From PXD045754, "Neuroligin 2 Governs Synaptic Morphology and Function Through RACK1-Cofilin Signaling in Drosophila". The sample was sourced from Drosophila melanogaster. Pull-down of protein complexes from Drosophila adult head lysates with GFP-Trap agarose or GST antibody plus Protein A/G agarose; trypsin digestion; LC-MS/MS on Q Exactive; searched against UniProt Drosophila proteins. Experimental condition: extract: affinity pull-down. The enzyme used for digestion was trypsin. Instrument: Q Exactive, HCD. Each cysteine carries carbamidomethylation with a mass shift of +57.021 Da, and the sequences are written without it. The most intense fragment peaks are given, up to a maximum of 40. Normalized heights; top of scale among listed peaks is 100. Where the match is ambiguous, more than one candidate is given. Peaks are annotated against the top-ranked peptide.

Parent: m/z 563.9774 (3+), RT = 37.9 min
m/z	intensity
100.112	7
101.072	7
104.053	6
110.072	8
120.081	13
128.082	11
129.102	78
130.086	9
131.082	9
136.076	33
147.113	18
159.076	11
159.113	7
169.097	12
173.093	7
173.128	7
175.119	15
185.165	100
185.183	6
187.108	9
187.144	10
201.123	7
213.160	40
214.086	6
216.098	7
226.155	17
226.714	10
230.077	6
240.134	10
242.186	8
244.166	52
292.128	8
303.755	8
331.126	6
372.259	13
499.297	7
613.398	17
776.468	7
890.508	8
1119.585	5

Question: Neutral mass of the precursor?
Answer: Multiplying (m/z − 1.00728) by 3 gives a neutral mass of 1688.910 Da.

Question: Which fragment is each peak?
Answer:
a2: 185.165
y1-H2O: 129.102
y2: 244.166
b2: 213.160
Y immonium: 136.076
y1: 147.113
y6: 613.398
y2-H2O: 226.155
y3: 372.259
internal VS-H2O: 169.097
internal SA: 159.076
internal SA-CO: 131.082
y1-NH3: 130.086
internal VS: 187.108
internal YGA: 292.128
y8: 890.508
internal LK: 242.186
internal TN: 216.098
internal VS-CO: 159.113
internal AT: 173.093
y7: 776.468
internal ND: 230.077
internal TND: 331.126
y10: 1119.585

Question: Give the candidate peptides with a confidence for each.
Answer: LVVSATNDNYGALKPK (99%)